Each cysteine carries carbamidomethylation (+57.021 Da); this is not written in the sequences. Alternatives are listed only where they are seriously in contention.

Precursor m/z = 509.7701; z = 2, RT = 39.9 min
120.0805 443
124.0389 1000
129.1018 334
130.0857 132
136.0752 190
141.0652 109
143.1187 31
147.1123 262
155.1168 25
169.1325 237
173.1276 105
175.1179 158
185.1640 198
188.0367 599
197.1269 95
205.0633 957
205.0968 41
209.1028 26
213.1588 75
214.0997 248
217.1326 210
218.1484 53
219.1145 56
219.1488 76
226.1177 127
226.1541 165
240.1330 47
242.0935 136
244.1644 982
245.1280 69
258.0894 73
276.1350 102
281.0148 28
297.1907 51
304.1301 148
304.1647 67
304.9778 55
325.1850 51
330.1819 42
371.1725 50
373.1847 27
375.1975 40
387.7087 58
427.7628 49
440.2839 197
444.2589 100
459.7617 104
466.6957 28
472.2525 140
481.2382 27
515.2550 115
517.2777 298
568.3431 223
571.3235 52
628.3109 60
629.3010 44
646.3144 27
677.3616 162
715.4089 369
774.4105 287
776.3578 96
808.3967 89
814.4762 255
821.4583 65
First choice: GM[Oxidation]VFGAPVPK
Probability correct: 0.99
Elemental formula: C47H75N11O12S | Calculated monoisotopic mass: 1017.5317 Da | Precursor mass error: -6.0 ppm | Explained intensity: 48% | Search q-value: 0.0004 | Protein: Structural maintenance of chromosomes flexible hinge domain-containing protein 1 (Smchd1, Q6P5D8) | Precursor neutral mass: 1017.526 Da
Assignments: y1+ +K (147.1123), y2+ +P (244.1644), y4+ +PV (440.2839), y6+ +GA (568.3431), y7+ +F (715.4089), y8+ +V (814.4762), b2+ +GM[Oxidation] (205.0633), b3+ +V (304.1301), y1-H2O+ (129.1018), y1-NH3+ (130.0857), y2-H2O+ (226.1541), b2-CH4SO+ (141.0652), b3-CH4SO+ (240.1330), b6-CH4SO+ (515.2550), a3+ (276.1350), int GAP (226.1177), int VFG (304.1647), int GAPV (325.1850), int FGAP (373.1847), int VFGA (375.1975), F immonium (120.0805)

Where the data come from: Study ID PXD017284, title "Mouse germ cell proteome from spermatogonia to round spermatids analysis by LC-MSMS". This one is from Mus musculus. Sample details: material: male germ cells; fraction: fraction 5. Digest: trypsin. Instrument and fragmentation method: Q Exactive HF, HCD.